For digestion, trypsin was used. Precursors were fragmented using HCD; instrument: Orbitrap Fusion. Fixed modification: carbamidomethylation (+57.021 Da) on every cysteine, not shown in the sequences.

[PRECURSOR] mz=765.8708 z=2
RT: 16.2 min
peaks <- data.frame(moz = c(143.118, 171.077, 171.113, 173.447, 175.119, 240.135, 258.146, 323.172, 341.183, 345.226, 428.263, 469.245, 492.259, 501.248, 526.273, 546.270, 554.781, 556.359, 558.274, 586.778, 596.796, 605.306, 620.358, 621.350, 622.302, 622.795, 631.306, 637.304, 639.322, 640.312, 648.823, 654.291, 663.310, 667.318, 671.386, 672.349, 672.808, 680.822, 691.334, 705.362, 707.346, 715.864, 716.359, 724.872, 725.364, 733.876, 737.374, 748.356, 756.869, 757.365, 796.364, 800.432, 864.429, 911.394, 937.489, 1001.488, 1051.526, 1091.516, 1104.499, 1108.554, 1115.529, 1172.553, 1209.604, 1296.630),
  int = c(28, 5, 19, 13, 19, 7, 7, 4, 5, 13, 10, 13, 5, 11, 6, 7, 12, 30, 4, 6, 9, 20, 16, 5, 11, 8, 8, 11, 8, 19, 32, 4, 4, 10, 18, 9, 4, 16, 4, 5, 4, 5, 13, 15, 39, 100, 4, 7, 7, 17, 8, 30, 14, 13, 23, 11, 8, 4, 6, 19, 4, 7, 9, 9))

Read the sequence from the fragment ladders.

In neutral form, the 2+ precursor at m/z 765.8708 has a mass of 1529.727 Da.

y-ion series, C-terminus onward, starting at 19.018 (water plus a proton):
y1 175.119: +156.101 = R
y3 345.226: +170.107 = a gap (could be A + V, or G + L/I, in either order)
y4 492.259: +147.033 = M(+15.99)
y5 620.358: +128.099 = K
y7 864.429: +244.071 = a gap (could be D + E, or M(+15.99) + P, in either order)
y8 1001.488: +137.059 = H
y9 1115.529: +114.041 = N
y10 1172.553: +57.024 = G
From the last y ion to the whole peptide (MH+): 358.18 = a gap, left open

b series, reading in from the N-terminus, initial value a proton (1.007):
b2 171.113: +170.106 = a gap (could be A + V, or G + L/I, in either order)
b3 258.146: +87.033 = S
b ion 667.318: +409.172 = a gap, left open
b ion 796.364: +129.046 = E
b ion 911.394: +115.030 = D

Between the cleavages of b 258.146 and y 1172.553, by the precursor mass: 101.04 = T

These steps get as far as [170.106 Da]STGNHEDKM[+15.9949][170.107 Da]R, leaving the gaps open.

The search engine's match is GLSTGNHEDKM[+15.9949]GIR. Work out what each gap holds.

170.106 = GL (calculated 170.106)
170.107 = GI (calculated 170.106)
Total: 1529.726 Da calculated, 1529.727 Da from the precursor.

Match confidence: 0.99
Fragment matches: 143.118 a2, 171.113 b2, 175.119 y1, 240.135 b3-H2O, 258.146 b3, 341.183 b4-H2O, 345.226 y3, 428.263 y4-CH4SO, 469.245 y8-CH4SO++, 492.259 y4, 501.248 y8++, 526.273 y9-CH4SO++, 554.781 y10-CH4SO++, 556.359 y5-CH4SO, 558.274 y9++, 586.778 y10++, 605.306 y11-CH4SO++, 620.358 y5, 637.304 y11++, 639.322 a7, 648.823 y12-CH4SO++, 667.318 b7, 671.386 y6-CH4SO, 680.822 y12++, 733.876 prec-CH4SO++, 756.869 prec-H2O++, 757.365 prec-NH3++, 796.364 b8, 800.432 y7-CH4SO, 864.429 y7, 911.394 b9, 937.489 y8-CH4SO, 1001.488 y8, 1051.526 y9-CH4SO, 1108.554 y10-CH4SO, 1115.529 y9, 1172.553 y10, 1209.604 y11-CH4SO, 1296.630 y12-CH4SO